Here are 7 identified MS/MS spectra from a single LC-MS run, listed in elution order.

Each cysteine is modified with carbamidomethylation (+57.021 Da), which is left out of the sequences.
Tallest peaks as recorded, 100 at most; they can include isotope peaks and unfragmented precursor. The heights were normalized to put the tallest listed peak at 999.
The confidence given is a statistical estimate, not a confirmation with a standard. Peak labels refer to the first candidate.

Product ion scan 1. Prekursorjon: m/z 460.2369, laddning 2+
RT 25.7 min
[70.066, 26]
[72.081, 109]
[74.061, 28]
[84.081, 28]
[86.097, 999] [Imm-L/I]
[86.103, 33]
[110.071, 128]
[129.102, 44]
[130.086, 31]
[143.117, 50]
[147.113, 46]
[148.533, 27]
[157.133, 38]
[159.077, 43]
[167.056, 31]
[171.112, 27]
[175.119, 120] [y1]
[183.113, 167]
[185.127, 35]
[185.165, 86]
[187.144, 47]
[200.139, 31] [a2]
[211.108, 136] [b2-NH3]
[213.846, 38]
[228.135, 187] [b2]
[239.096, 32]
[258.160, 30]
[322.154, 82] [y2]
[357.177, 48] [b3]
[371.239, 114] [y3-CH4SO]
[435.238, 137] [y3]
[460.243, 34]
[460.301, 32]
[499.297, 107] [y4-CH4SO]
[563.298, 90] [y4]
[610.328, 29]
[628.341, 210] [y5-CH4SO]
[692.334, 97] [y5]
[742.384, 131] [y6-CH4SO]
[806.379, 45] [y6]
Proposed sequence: LNEQIM[Oxidation]R
Confidence: 99%
Formula: C37H66N12O13S | Error: -0.1 ppm | Residues the ladder does not order: none

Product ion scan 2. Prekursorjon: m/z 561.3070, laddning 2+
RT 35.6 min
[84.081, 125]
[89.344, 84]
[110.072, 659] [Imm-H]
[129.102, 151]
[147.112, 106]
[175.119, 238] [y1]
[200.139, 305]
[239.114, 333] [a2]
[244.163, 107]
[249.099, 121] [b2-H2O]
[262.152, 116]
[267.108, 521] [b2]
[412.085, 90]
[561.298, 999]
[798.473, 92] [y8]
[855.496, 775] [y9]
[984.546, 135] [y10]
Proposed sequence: HEGPAGIALTR
Confidence: 90%
Formula: C48H80N16O15 | Error: +0.5 ppm | Residues the ladder does not order: P4-T10

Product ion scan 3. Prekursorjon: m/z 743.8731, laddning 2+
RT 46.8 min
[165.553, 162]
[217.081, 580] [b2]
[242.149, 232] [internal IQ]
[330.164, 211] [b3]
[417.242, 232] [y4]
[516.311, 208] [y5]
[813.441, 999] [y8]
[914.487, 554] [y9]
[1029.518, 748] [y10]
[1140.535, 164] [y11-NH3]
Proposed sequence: TDIQDTPAEVAAQK
Confidence: 99%
Formula: C62H103N17O25 | Error: +0.4 ppm | Residues the ladder does not order: T1-D2, P7-E9, A11-K14

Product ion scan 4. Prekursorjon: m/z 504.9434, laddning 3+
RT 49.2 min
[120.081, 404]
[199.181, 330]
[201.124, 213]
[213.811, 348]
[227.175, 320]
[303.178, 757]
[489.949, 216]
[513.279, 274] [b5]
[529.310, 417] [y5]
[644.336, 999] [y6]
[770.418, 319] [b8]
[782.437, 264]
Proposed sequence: RIAGDVSAVDSPIGR
Confidence: 90%
Formula: C63H109N21O22 | Error: +1.8 ppm | Residues the ladder does not order: R1-D5, V6-A8, S11-R15

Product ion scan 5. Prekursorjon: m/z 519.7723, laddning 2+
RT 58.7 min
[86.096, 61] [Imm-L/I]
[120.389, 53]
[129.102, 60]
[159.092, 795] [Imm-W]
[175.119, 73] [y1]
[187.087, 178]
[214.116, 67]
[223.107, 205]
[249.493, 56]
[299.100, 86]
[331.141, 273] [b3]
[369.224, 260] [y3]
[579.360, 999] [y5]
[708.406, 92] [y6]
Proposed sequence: SGWEPLPPR
Confidence: 99%
Formula: C48H71N13O13 | Error: +0.6 ppm | Residues the ladder does not order: S1-W3, P5-L6

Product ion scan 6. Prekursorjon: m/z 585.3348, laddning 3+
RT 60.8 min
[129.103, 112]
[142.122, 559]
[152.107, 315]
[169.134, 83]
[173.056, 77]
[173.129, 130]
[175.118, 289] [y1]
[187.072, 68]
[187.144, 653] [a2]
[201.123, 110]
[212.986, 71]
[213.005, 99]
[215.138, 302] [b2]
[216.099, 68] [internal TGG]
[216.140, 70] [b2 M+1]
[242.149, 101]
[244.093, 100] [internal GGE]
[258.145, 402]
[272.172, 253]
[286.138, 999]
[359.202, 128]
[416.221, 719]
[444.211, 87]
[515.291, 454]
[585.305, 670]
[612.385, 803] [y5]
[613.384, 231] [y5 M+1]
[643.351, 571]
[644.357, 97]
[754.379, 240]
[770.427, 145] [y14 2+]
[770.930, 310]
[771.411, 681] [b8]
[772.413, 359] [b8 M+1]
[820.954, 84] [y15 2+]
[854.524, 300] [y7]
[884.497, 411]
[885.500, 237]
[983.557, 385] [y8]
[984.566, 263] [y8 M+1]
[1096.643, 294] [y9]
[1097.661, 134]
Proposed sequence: LTGGESLLENKPVLQR
Confidence: 90%
Formula: C76H132N22O25 | Error: +5.2 ppm | Residues the ladder does not order: G3-L7, N10-K11, P12-Q15
Likely interfering peptide: DGLLQQVGSPR/2 at m/z 585.32, with b2 173.056, y2 272.172, b3 286.138, y3 359.202, y4 416.221, y5 515.291, y6 643.351, y8 884.497

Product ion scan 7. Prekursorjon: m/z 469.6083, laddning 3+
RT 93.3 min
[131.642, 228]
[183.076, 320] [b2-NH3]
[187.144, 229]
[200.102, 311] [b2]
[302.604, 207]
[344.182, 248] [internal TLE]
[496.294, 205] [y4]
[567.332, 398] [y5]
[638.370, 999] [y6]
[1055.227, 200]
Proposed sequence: AQTLELIAAALHR
Confidence: 90%
Formula: C62H107N19O18 | Error: -0.8 ppm | Residues the ladder does not order: A1-Q2, T3-I7, A10-R13

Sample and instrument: The material is from Microbacterium sp. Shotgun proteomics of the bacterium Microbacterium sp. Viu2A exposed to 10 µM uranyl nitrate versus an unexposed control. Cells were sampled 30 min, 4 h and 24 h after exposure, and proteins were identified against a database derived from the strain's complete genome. Sample details: strain: Viu2A. Protease: trypsin. The instrument in this experiment was Q Exactive HF.